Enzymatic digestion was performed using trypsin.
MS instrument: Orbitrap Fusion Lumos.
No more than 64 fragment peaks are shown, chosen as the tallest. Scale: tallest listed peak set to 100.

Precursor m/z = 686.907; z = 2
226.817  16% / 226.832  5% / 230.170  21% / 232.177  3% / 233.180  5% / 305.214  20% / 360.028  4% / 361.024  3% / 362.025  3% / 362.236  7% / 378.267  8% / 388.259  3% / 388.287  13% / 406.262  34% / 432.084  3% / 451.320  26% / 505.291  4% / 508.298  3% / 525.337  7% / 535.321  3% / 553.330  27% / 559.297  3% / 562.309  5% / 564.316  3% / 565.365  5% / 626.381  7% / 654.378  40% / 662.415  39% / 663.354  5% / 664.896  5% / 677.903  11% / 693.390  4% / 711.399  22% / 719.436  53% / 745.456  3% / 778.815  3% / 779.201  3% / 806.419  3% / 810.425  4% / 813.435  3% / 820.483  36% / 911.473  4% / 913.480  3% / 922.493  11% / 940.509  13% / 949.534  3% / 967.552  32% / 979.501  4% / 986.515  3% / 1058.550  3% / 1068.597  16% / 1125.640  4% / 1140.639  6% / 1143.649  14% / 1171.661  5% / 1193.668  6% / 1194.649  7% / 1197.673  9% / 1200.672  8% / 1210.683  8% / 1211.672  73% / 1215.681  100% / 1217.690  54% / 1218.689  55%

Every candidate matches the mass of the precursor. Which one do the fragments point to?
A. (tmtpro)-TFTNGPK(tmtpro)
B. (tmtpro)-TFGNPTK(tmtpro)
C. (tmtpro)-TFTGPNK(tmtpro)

(tmtpro)-TFTGPNK(tmtpro), candidate C.

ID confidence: very strong
Ions assigned: 719.436 y4; 654.378 b3; 662.415 y3; 820.483 y5; 406.262 b1; 967.552 y6; 553.330 b2; 451.320 y1; 711.399 b4; 305.214 tag ion; 922.493 b6; 677.903 precursor-H2O^2+; 378.267 a1; 626.381 a3; 525.337 a2; 565.365 y2; 693.390 b4-H2O; 949.534 y6-H2O; 535.321 b2-H2O